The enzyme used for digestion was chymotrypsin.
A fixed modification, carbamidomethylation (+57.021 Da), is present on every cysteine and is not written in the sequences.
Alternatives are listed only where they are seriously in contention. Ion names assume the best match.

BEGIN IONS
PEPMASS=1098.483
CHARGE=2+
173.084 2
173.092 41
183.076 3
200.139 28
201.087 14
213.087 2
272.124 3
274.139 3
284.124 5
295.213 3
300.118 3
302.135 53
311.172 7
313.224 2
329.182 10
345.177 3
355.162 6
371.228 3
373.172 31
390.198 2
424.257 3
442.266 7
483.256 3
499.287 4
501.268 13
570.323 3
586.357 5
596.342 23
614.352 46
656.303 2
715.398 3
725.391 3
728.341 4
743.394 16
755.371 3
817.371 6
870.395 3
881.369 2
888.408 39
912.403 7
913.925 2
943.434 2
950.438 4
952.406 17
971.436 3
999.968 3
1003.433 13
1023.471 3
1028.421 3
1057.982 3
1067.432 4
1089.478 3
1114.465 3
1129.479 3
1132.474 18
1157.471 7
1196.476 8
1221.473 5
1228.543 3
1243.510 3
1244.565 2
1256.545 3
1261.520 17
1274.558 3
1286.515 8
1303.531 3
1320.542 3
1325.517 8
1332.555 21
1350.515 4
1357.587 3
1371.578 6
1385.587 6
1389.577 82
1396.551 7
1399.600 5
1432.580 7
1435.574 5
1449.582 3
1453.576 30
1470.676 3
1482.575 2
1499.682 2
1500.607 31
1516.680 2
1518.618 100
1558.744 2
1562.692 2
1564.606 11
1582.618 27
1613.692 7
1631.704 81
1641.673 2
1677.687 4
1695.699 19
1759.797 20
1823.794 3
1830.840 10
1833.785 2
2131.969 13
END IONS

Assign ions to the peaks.
y7+ (881.369) | y8+ +A (952.406) | y9+ +D (1067.432) | y10+ +E (1196.476) | y11+ +E (1325.517) | y12+ +A (1396.551) | y13+ +G (1453.576) | y14+ +E (1582.618) | y15+ +I (1695.699) | y16+ +K (1823.794) | y16++ (912.403) | b2+ +TA (173.092) | b3+ +E (302.135) | b4+ +A (373.172) | b5+ +K (501.268) | b6+ +I (614.352) | b7+ +E (743.394) | b12+ (1244.565) | b15+ +ASR (1558.744) | y7-CH4SO+ (817.371) | y8-CH4SO+ (888.408) | y10-CH4SO+ (1132.474) | y11-CH4SO+ (1261.520) | y12-CH4SO+ (1332.555) | y13-CH4SO+ (1389.577) | y13-H2O+ (1435.574) | y14-CH4SO+ (1518.618) | y14-H2O+ (1564.606) | y15-CH4SO+ (1631.704) | y15-H2O+ (1677.687) | y16-CH4SO+ (1759.797) | y17-CH4SO+ (1830.840) | y18-H2O++ (1003.433) | b3-H2O+ (284.124) | b4-H2O+ (355.162) | b5-H2O+ (483.256) | b6-H2O+ (596.342) | b7-H2O+ (725.391) | a3+ (274.139) | a4+ (345.177) | a6+ (586.357) | a7+ (715.398) | p-H2O++ (1089.478) | internal AEA (272.124) | internal EAK-H2O (311.172) | internal AKI (313.224) | internal EAK (329.182) | internal KIE (371.228) | internal EAKI (442.266)

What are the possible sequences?
TAEAKIEGAEEDASRM[Oxidation]EEVD - near certain

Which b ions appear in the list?
b2, b3, b4, b5, b6, b7, b12 and b15.

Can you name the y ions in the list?
y7, y8, y9, y10, y11, y12, y13, y14, y15 and y16.

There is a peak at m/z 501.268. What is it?
mz=501.268; ion=b5+; description=the first 5 residues (TAEAK), charge 1+